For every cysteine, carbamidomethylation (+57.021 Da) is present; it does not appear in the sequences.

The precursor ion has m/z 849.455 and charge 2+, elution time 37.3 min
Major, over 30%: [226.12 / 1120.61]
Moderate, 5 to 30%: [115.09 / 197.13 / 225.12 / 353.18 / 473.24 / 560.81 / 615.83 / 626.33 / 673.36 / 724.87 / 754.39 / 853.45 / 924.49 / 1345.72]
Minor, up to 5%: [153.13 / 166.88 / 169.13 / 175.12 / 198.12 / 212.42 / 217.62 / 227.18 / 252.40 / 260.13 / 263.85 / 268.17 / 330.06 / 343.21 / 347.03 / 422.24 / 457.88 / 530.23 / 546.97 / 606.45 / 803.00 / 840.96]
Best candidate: (pyro)-QLQPQPVAVQGPEPAR - 99%
Modified residues: cyclisation to pyroglutamate on the N-terminus; Chemical formula: C75H120N22O23; Calculated mass: 1696.8897 Da; Matched intensity: 84%; Source protein: Putative divalent cation/proton antiporter TMEM165 (TMEM165, Q9HC07); Species: Homo sapiens; Precursor neutral mass: 1696.895 Da; Residues the ladder does not order: Q1-L2, P4-Q5, P6-V7, G11-E13, P14-A15
Assigned peaks: 175.12 = y(1), 197.13 = a(2), 198.12 = internal-QP-CO, 225.12 = b(2), 226.12 = internal-QP, 268.17 = internal-PVA, 343.21 = y(3), 353.18 = b(3), 422.24 = internal-PQPV, 560.81 = y(11)^2, 615.83 = y(12)-H2O^2, 626.33 = y(6), 673.36 = y(13)^2, 754.39 = y(7), 853.45 = y(8), 924.49 = y(9), 1120.61 = y(11), 1345.72 = y(13)

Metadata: Organism of origin: Homo sapiens. Precursor fragmentation: HCD.